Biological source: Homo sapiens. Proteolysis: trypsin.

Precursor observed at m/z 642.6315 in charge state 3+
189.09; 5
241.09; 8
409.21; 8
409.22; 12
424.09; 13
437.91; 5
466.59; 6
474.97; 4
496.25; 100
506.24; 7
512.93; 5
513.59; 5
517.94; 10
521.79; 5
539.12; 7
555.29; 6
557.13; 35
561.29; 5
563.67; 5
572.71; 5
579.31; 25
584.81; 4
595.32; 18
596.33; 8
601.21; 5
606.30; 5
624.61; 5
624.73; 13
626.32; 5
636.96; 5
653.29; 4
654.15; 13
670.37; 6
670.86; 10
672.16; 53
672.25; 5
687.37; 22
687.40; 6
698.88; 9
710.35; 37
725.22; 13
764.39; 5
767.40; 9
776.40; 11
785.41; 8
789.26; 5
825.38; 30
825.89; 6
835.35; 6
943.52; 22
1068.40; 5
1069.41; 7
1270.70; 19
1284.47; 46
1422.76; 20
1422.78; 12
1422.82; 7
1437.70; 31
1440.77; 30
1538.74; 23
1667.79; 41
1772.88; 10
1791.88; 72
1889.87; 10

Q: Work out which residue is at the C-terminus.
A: Lysine, K.

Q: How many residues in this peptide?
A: 17 residues long.

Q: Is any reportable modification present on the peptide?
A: Modified: yes (phosphorylation on S5).

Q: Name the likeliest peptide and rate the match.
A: {"EEETS[Phospho]IDVAGKPNEVTK": "95%"}

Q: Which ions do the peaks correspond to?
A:
ion	m/z
y11++	579.31
y13-H3PO4++	670.37
y6+	687.37
y13-H2O++	710.35
y15-H3PO4++	785.41
y15-NH3++	825.89
y9+	943.52
y12+	1270.70
y13+	1437.70
y14-H3PO4+	1440.77
y14+	1538.74
y15+	1667.79

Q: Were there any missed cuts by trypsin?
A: None were missed.

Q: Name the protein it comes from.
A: Monocarboxylate transporter 1 (SLC16A1, P53985), residues 463 to 479.